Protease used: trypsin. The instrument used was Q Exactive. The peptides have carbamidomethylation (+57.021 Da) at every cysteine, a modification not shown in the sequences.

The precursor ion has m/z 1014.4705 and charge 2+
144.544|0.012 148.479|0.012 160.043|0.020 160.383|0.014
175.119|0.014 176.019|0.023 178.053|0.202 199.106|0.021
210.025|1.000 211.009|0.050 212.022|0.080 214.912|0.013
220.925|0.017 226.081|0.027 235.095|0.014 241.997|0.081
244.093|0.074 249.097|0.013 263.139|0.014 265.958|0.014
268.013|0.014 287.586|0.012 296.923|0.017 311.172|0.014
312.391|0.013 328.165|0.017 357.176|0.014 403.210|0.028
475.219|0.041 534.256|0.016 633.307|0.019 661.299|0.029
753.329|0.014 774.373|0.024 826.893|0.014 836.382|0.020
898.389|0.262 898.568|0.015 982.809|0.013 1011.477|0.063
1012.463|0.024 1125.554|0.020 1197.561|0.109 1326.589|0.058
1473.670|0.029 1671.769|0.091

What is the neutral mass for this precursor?
With 1.00728 as the proton mass, (m/z − 1.00728) × 2 = 2026.926 Da.

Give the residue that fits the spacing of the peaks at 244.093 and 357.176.
Here the gap is 113.083, a match for leucine or isoleucine (L/I) with its residue mass of 113.084.

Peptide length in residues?
The peptide has 16 residues.

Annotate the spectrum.
175.119 is y1, 898.389 is y7, 1011.477 is y8, 1197.561 is y9, 1326.589 is y10, 1473.670 is y11, 1671.769 is y13, 836.382 is y13++, 244.093 is b2, 357.176 is b3, 226.081 is b2-H2O, 475.219 is internal PTFE, 661.299 is internal PTFEW

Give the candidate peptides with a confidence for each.
ENLPTFEWLPMTCAYR
Confidence in the match: 0.99

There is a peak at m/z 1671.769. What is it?
Peak at m/z 1671.769, assigned y13: the last 13 residues (PTFEWLPMTCAYR), charge 1+.

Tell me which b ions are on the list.
b2 and b3.